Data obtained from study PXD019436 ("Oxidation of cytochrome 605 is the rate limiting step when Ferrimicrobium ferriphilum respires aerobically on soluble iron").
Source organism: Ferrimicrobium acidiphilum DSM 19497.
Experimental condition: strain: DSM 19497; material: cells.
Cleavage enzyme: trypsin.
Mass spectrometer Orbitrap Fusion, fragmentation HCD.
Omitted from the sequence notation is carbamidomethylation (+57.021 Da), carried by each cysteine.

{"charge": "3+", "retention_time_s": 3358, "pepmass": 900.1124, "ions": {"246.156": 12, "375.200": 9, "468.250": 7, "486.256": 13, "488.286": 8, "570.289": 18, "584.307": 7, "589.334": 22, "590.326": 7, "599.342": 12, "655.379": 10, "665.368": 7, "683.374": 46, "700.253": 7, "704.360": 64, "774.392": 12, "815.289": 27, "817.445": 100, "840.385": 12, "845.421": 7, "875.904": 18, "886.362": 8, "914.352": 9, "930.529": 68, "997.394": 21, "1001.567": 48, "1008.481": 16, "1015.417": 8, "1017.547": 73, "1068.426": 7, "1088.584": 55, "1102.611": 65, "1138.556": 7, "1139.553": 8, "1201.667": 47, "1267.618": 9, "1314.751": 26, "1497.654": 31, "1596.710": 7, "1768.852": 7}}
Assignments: 246.156 is y_2 | 375.200 is y_3 | 488.286 is y_4 | 589.334 is y_5 | 704.360 is y_6 | 817.445 is y_7 | 930.529 is y_8 | 1001.567 is y_9 | 1102.611 is y_10 | 1008.481 is y_18++ | 570.289 is b_7 | 683.374 is b_8 | 1138.556 is b_12 | 1497.654 is b_15 | 1596.710 is b_16 | 665.368 is b_8-H2O | 655.379 is a_8 | 1139.553 is b_12 M+1
Top hit: VGGVAADLPDGWEDDVTAIIDTIEAR
Reliability: 0.99
PTMs: none
Formula: C117H184N30O43
Matched intensity: 58%
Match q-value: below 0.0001
From protein: NADH-quinone oxidoreductase subunit D (nqo4, A0A0D8FXH2)
Position in protein: 216-241
Taxon: Ferrimicrobium acidiphilum
Probable second peptide in the scan: LDASVLLAPIMGFIDPK/2 at m/z 900.50, with 486.256 is b_5 | 599.342 is b_6 | 1017.547 is y_9 | 1088.584 is y_10 | 1201.667 is y_11 | 1314.751 is y_12